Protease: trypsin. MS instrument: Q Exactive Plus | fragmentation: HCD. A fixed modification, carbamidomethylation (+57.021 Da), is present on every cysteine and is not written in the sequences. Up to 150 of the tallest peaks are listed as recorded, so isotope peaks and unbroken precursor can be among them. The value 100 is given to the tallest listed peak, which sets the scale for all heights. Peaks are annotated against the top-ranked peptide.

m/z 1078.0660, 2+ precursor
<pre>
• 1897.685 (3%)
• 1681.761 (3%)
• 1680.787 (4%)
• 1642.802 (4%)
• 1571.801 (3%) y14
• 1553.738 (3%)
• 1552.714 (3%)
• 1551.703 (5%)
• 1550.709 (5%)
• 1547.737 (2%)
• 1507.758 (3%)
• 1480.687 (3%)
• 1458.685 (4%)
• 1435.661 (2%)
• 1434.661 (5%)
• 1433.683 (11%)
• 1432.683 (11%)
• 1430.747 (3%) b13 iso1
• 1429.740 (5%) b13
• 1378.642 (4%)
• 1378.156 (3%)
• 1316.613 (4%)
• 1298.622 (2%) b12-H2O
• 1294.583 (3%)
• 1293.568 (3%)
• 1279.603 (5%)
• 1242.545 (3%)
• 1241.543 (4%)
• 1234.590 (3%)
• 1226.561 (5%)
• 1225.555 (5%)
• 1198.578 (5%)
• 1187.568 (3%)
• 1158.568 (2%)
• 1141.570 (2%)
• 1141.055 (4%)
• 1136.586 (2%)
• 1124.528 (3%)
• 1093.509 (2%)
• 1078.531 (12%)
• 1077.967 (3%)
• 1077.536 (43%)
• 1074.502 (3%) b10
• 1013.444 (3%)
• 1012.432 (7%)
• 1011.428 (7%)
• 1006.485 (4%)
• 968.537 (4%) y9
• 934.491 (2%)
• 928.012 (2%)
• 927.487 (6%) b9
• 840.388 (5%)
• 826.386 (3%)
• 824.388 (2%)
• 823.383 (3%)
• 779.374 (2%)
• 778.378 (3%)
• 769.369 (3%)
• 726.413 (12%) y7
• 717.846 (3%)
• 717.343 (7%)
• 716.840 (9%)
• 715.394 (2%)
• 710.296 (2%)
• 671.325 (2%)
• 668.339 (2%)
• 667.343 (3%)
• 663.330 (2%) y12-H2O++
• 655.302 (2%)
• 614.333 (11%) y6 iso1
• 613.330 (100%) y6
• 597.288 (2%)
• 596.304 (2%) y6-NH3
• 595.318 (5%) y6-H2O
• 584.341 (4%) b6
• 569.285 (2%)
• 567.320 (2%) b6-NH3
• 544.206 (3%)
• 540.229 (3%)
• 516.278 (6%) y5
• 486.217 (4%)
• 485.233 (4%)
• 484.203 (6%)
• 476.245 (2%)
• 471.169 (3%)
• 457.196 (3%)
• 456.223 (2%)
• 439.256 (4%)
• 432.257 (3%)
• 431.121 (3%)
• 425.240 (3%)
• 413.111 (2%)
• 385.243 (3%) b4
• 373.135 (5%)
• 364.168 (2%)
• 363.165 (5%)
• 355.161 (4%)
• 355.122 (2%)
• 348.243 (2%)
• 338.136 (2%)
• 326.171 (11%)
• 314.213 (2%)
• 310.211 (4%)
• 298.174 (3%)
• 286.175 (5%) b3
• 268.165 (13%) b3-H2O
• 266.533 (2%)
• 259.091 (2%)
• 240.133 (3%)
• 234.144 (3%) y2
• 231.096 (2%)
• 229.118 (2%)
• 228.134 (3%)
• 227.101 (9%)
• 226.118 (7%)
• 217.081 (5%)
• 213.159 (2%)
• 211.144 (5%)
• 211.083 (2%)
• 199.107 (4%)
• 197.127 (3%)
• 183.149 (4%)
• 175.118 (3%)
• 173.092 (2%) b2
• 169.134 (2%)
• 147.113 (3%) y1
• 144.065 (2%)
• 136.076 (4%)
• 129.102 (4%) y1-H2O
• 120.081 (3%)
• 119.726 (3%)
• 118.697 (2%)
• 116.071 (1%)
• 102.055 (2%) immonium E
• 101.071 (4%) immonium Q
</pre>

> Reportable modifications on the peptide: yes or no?
Yes. Modification entry: oxidation on M10.

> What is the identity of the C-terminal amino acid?
K, that is, lysine.

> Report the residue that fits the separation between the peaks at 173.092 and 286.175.
Gap of 113.083 observed, consistent with residue mass 113.084 for leucine or isoleucine (L/I).

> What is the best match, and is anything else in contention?
ATLVQALDDM[+15.9949]LEILPPGQSK (0.99)